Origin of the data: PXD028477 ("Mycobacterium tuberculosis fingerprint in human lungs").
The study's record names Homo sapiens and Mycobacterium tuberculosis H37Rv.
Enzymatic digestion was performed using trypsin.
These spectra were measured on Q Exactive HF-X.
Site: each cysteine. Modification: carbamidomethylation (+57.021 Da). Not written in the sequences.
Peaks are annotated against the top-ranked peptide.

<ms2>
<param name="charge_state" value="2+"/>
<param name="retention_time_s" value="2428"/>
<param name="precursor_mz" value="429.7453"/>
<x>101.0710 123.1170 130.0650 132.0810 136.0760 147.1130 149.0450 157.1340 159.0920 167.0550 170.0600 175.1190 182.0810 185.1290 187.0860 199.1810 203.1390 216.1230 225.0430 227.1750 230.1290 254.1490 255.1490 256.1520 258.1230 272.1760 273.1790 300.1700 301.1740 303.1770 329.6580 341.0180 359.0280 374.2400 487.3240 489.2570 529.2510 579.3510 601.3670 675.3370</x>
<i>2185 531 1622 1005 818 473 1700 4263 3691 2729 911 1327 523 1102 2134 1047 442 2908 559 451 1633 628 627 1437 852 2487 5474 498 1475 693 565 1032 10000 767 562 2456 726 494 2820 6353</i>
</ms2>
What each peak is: 147.1130 = y1, 159.0920 = immonium W, 230.1290 = a2, 258.1230 = b2, 374.2400 = y4, 487.3240 = y5, 601.3670 = y6
Suggested sequence: AWNLGGLK
P(correct): 0.90
PTMs: none; Chemical formula: C40H63N11O10; Intensity explained: 15%; Bond coverage: 4 of 7; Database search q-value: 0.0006; Source protein: Putative cystathionine beta-lyase (Rv2294, P9WQ83); Observed mass: 857.476 Da; Order not shown by the fragments: A1-W2, G5-L7